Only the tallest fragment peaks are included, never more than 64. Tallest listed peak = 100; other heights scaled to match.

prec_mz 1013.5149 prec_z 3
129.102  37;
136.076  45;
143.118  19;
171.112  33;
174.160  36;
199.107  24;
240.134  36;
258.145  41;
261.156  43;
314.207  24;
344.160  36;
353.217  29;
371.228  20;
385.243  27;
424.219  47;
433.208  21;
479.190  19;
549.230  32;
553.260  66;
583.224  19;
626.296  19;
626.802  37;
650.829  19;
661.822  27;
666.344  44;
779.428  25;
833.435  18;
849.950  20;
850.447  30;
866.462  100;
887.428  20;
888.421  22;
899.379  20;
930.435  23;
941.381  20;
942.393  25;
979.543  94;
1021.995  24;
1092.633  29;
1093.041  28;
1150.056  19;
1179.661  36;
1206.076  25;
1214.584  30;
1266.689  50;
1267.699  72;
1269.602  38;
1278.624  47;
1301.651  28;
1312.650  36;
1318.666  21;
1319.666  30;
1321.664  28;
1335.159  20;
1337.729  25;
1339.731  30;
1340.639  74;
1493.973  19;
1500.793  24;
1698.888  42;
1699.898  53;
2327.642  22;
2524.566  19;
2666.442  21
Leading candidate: VASLLQQDGYATAPTYASSLISIIEYNK with a sodium ion in place of a proton (+21.982 Da) (unlocalised)
How sure: 90%
Observed mass: 3037.523 Da
Fragment annotation:
129.102  37 y1-H2O;
136.076  45 imm Y;
143.118  19 a2;
171.112  33 b2;
174.160  36 n/a;
199.107  24 internal-PT;
240.134  36 b3-H2O;
258.145  41 b3;
261.156  43 y2;
314.207  24 internal-SLL;
344.160  36 n/a;
353.217  29 b4-H2O;
371.228  20 b4;
385.243  27 internal-ASLL;
424.219  47 y3;
433.208  21 internal-APTY;
479.190  19 n/a;
549.230  32 n/a;
553.260  66 y4;
583.224  19 n/a;
626.296  19 n/a;
626.802  37 n/a;
650.829  19 n/a;
661.822  27 n/a;
666.344  44 y5;
779.428  25 y6;
833.435  18 n/a;
849.950  20 y15^2+;
850.447  30 y15^2+ M+1;
866.462  100 y7;
887.428  20 n/a;
888.421  22 n/a;
899.379  20 n/a;
930.435  23 n/a;
941.381  20 n/a;
942.393  25 n/a;
979.543  94 y8;
1021.995  24 n/a;
1092.633  29 y9;
1093.041  28 n/a;
1150.056  19 y21^2+;
1179.661  36 y10;
1206.076  25 n/a;
1214.584  30 n/a;
1266.689  50 y11;
1267.699  72 y11 M+1;
1269.602  38 b12;
1278.624  47 n/a;
1301.651  28 n/a;
1312.650  36 a13;
1318.666  21 n/a;
1319.666  30 n/a;
1321.664  28 n/a;
1335.159  20 n/a;
1337.729  25 y12;
1339.731  30 n/a;
1340.639  74 b13;
1493.973  19 n/a;
1500.793  24 y13;
1698.888  42 y15;
1699.898  53 y15 M+1;
2327.642  22 n/a;
2524.566  19 n/a;
2666.442  21 n/a

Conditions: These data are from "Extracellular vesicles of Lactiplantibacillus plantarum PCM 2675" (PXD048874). Recorded for this sample: organism: Lactiplantibacillus plantarum; strain: PCM 2675; material: extracellular vesicles; medium: MRS agar. Enzyme: trypsin. The instrument was Q Exactive HF.